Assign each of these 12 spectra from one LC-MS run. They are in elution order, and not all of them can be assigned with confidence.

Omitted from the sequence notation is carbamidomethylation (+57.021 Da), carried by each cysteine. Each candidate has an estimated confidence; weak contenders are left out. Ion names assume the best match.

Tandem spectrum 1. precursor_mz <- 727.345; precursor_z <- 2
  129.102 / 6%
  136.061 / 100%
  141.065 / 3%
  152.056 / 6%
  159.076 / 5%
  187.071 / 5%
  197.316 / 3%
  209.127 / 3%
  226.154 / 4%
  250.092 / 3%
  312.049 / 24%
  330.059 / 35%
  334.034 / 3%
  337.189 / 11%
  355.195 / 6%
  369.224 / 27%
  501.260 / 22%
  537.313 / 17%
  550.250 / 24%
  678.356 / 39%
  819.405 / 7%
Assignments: 369.224: y3 +PPR | 537.313: y5 +PA | 550.250: y11^2+ | 226.154: b2 +KP | 355.195: b3 +E | 501.260: y11-H3PO4^2+ | 209.127: b2-NH3 | 337.189: b3-H2O | 819.405: b9-H3PO4 | 678.356: prec-H3PO4^2+
Putative peptide: KPEPPGSGS(+79.97)PAPPR (0.75); KPEPPGS(+79.97)GSPAPPR (0.15)
Neutral mass: 1452.675 Da

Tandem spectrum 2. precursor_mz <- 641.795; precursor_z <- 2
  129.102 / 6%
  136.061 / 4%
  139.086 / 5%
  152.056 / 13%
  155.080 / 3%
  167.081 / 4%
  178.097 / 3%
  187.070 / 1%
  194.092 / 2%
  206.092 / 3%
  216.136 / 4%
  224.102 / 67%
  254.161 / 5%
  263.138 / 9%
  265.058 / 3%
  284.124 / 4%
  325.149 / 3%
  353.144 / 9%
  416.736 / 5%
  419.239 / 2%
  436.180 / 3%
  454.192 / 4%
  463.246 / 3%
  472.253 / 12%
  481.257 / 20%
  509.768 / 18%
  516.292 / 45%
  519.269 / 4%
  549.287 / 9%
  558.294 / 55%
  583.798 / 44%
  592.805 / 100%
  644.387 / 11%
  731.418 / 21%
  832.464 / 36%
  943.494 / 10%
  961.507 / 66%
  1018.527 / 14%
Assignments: 263.138: y2 +PF | 419.239: y3 +R | 516.292: y4 +P | 644.387: y5 +K | 731.418: y6 +S | 832.464: y7 +T | 416.736: y7^2+ | 961.507: y8 +E | 481.257: y8^2+ | 1018.527: y9 +G | 509.768: y9^2+ | 558.294: y10^2+ +P | 265.058: b2 +S(+79.97)P | 943.494: y8-H2O | 472.253: y8-H2O^2+ | 549.287: y10-H2O^2+ | 167.081: b2-H3PO4 | 224.102: b3-H3PO4 | 353.144: b4-H3PO4 | 454.192: b5-H3PO4 | 592.805: prec-H3PO4^2+ | 155.080: PG internal | 187.070: GE internal | 216.136: SK internal | 254.161: PR internal | 284.124: PGE internal
Putative peptide: S(+79.97)PGETSKPRPF (0.99)
Neutral mass: 1281.575 Da

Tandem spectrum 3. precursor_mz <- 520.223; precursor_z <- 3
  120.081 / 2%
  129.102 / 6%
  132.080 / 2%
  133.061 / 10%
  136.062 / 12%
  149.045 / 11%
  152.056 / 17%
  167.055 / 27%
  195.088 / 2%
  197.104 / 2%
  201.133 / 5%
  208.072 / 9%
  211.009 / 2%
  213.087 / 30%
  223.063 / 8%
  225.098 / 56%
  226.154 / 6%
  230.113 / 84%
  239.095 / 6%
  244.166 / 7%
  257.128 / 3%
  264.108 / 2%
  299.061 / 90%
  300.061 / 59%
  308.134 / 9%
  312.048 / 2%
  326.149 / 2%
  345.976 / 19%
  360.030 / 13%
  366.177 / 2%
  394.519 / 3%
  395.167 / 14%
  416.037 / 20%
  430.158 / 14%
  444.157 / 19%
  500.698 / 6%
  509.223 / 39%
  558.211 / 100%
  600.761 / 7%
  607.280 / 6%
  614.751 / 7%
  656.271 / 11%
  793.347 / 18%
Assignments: 133.061: y1 +N | 230.113: y2 +P | 225.098: b2 +SH | 326.149: b3 +T | 444.157: b8^2+ | 500.698: b9^2+ +L | 558.211: b10^2+ +D | 614.751: b11^2+ +I | 213.087: y2-NH3 | 308.134: b3-H2O | 395.167: b4-H3PO4 | 509.223: b10-H3PO4^2+ | 656.271: b12-H2O^2+ | 197.104: a2 | 366.177: HLD internal
Putative peptide: SHTS(+79.97)EGAHLDITPN (0.85); SHT(+79.97)SEGAHLDITPN (0.10)
Neutral mass: 1557.647 Da

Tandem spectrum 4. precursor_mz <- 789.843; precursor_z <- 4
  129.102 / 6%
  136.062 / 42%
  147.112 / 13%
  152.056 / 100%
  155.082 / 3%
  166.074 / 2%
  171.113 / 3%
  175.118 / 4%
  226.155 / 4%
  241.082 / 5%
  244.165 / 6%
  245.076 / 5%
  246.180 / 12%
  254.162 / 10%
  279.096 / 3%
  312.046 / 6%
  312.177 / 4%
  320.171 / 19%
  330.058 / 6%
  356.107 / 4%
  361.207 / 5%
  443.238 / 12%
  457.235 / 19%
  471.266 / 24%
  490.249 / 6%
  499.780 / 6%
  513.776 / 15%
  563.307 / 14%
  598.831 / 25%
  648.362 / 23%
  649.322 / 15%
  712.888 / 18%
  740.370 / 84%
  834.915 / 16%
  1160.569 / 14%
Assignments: 147.112: y1 +K | 246.180: y2 +V | 361.207: y3 +D | 490.249: y4 +E | 155.082: b2 +GP | 457.235: b9^2+ | 513.776: b10^2+ +L | 563.307: b11^2+ +V | 598.831: b12^2+ +A | 648.362: b13^2+ +V | 712.888: b14^2+ +E | 834.915: b16^2+ +ED | 129.102: y1-H2O | 226.155: a3
Putative peptide: GPVHISGQHLVAVEEDAES(+79.97)EDEEEEDVK (0.90)
Neutral mass: 3155.343 Da

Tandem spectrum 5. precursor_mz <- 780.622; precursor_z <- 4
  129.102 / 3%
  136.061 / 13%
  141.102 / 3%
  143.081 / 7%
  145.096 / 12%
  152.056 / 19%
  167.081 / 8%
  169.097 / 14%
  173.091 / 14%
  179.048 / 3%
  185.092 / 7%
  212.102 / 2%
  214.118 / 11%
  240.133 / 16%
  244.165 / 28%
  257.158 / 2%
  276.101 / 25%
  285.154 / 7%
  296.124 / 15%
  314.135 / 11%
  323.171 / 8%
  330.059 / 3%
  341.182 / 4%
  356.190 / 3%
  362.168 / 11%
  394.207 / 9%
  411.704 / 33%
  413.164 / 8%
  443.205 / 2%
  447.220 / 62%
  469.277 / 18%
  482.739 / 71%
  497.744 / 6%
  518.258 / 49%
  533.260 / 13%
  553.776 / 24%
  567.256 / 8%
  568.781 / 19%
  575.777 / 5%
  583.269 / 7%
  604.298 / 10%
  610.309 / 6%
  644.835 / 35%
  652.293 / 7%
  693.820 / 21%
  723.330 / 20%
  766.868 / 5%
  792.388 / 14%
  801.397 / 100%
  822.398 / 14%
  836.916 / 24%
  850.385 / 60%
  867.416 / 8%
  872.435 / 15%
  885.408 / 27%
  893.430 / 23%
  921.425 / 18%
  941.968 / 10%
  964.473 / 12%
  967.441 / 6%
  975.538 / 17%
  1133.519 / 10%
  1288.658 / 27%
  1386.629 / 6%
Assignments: 244.165: y2 +PK | 469.277: y4 +PQ | 1386.629: y12 | 693.820: y12^2+ | 850.385: y15^2+ +PSE | 567.256: y15^3+ | 921.425: y17^2+ +AA | 173.091: b2 +TA | 341.182: b4 +PA | 129.102: y1-H2O | 975.538: y9-H3PO4 | 1288.658: y12-H3PO4 | 644.835: y12-H3PO4^2+ | 801.397: y15-H3PO4^2+ | 836.916: y16-H3PO4^2+ | 872.435: y17-H3PO4^2+ | 323.171: b4-H2O | 394.207: b5-H2O | 145.096: a2 | 214.118: AAA internal | 240.133: APA internal | 285.154: AAAA internal | 296.124: PSE-H2O internal | 314.135: PSE internal | 413.164: PAED internal | 583.269: PAEDAV internal
Putative peptide: TAPAAPAEDAVAAAAAAPSEPSEPSRPS(+79.97)PQPK (0.75); TAPAAPAEDAVAAAAAAPSEPSEPS(+79.97)RPSPQPK (0.10)
Neutral mass: 3118.459 Da

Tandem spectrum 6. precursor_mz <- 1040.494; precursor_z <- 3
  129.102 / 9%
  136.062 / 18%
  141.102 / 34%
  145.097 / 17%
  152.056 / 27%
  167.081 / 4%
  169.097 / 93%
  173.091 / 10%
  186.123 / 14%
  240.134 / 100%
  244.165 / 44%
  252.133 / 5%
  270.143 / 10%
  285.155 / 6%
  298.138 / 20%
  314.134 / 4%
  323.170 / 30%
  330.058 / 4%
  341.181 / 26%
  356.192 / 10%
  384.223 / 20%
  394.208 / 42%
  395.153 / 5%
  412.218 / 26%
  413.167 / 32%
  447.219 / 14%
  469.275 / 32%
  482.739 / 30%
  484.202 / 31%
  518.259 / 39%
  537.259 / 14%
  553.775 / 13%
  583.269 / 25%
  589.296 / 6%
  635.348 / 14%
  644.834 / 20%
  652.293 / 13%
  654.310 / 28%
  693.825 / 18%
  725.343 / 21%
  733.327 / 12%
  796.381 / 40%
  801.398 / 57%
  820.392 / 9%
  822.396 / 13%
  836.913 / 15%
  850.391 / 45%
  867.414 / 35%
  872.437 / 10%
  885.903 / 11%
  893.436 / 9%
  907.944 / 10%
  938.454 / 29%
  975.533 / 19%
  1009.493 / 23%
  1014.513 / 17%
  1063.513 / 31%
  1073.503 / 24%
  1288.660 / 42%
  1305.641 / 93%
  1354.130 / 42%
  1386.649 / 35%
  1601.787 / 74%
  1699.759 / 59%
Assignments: 244.165: y2 +PK | 469.275: y4 +PQ | 733.327: y6 +PS(+79.97) | 1073.503: y9 +PSR | 537.259: y9^2+ | 1386.649: y12 +PSE | 693.825: y12^2+ | 1699.759: y15 +PSE | 850.391: y15^2+ | 885.903: y16^2+ +A | 173.091: b2 +TA | 270.143: b3 +P | 341.181: b4 +A | 412.218: b5 +A | 129.102: y1-H2O | 635.348: y6-H3PO4 | 975.533: y9-H3PO4 | 1288.660: y12-H3PO4 | 644.834: y12-H3PO4^2+ | 1601.787: y15-H3PO4 | 801.398: y15-H3PO4^2+ | 836.913: y16-H3PO4^2+ | 872.437: y17-H3PO4^2+ | 907.944: y18-H3PO4^2+ | 1014.513: y21-H3PO4^2+ | 1305.641: y27-H3PO4^2+ | 252.133: b3-H2O | 323.170: b4-H2O | 394.208: b5-H2O | 145.097: a2 | 384.223: a5 | 141.102: AP-CO internal | 169.097: AP internal | 240.134: APA internal | 285.155: AAAA internal | 298.138: PAE internal | 314.134: PSE internal | 413.167: PAED internal | 484.202: PAEDA internal | 583.269: PAEDAV internal
Putative peptide: TAPAAPAEDAVAAAAAAPSEPSEPSRPS(+79.97)PQPK (0.90)
Neutral mass: 3118.460 Da

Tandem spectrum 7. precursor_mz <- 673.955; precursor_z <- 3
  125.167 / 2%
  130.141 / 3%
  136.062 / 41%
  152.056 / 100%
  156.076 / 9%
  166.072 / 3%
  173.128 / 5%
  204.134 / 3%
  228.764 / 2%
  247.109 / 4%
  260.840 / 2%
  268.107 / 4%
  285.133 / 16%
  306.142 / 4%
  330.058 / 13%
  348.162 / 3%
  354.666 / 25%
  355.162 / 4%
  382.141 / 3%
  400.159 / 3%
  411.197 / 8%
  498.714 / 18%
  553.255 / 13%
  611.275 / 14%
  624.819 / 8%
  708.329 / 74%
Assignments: 156.076: y1 +H | 611.275: y6 | 306.142: y6^2+ | 708.329: y7 +P | 354.666: y7^2+ | 285.133: b2 +FH | 400.159: b3 +D | 553.255: PPSAEA internal
Putative peptide: FHDTSS(+79.97)PLM(+15.99)VTPPSAEAH (0.50); FHDTSSPLM(+15.99)VT(+79.97)PPSAEAH (0.15); FHDTS(+79.97)SPLM(+15.99)VTPPSAEAH (0.15); FHDT(+79.97)SSPLM(+15.99)VTPPSAEAH (0.05)
Neutral mass: 2018.843 Da

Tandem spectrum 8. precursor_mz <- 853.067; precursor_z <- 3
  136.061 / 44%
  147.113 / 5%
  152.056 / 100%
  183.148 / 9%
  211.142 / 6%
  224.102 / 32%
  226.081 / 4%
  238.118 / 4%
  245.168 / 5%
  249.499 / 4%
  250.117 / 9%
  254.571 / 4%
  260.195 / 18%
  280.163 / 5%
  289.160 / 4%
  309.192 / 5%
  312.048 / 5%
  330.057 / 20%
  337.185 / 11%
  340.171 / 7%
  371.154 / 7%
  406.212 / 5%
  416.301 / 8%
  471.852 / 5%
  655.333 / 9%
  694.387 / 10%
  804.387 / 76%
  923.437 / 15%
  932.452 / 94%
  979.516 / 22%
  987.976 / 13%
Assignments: 147.113: y1 +K | 260.195: y2 +L | 416.301: y3 +R | 694.387: y5 +YD | 979.516: y8 +GLD | 923.437: y17-H3PO4^2+
Putative peptide: STPLSQPS(+79.97)AN(+0.98)GVQTEGLDYDRLK (0.65)
Neutral mass: 2556.179 Da

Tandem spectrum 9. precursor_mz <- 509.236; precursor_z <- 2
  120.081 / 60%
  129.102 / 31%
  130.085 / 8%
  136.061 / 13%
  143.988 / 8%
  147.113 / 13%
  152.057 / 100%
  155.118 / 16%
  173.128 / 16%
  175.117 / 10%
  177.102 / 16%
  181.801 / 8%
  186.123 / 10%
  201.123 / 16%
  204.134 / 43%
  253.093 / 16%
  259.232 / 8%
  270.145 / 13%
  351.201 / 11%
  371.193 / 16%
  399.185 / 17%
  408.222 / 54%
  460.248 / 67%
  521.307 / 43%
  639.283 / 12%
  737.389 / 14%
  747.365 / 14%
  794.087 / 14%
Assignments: 147.113: y1 +K | 204.134: y2 +G | 351.201: y3 +F | 408.222: y4 +G | 521.307: y5 +I | 737.389: y7 +SE | 129.102: y1-H2O | 130.085: y1-NH3 | 186.123: y2-H2O | 270.145: b3-H3PO4 | 399.185: b4-H3PO4 | 253.093: a2 | 460.248: prec-H3PO4^2+ | 173.128: LS-CO internal | 201.123: LS internal | 120.081: immonium F
Putative peptide: S(+79.97)LSEIGFGK (0.50); SLS(+79.97)EIGFGK (0.50)
Neutral mass: 1016.457 Da

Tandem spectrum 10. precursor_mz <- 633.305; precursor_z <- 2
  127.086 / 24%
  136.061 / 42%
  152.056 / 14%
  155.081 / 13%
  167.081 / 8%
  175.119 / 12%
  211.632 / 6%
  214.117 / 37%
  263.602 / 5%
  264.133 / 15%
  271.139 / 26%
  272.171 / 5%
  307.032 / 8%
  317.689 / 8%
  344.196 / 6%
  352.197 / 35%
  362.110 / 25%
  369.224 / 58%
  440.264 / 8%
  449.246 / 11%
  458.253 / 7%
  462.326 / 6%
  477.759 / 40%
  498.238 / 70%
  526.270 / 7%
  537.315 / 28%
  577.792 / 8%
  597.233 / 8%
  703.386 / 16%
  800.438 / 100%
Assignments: 175.119: y1 +R | 272.171: y2 +P | 440.264: y4 +PA | 537.315: y5 +P
Putative peptide: DEARPCPPAPR (0.40); GPPAS(+79.97)APAPAPRP (0.40)
Neutral mass: 1264.595 Da

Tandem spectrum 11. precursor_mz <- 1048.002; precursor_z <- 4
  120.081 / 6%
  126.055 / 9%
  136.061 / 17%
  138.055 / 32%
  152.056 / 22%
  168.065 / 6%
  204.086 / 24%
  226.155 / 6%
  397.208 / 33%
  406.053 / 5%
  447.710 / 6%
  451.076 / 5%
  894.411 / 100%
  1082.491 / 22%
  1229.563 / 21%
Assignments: nothing assigned
Putative peptide: none found
Neutral mass: 4187.979 Da

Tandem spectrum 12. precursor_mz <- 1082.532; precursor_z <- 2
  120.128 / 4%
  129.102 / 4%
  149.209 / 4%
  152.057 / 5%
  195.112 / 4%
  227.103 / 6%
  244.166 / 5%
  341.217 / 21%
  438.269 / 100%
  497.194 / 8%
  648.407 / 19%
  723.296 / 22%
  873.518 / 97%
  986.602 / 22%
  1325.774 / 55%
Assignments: 244.166: y2 +PK | 341.217: y3 +P | 438.269: y4 +P | 648.407: y6 +PL | 873.518: y9 +PGA | 986.602: y10 +L | 1325.774: y13 +PEL | 129.102: y1-H2O | 195.112: PP internal | 227.103: PE internal
Putative peptide: ATGDTS(+79.97)PEPELLPGAPLPPPK (0.75); ATGDT(+79.97)SPEPELLPGAPLPPPK (0.10)
Neutral mass: 2163.049 Da

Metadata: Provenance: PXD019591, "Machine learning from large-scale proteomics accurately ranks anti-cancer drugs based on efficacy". The sample material stems from Homo sapiens. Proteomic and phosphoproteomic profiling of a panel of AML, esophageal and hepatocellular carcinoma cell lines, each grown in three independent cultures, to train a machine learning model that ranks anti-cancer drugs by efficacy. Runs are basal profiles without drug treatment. Sample details: material: cancer cell line. Protease used: trypsin. The instrument in this experiment was Q Exactive Plus.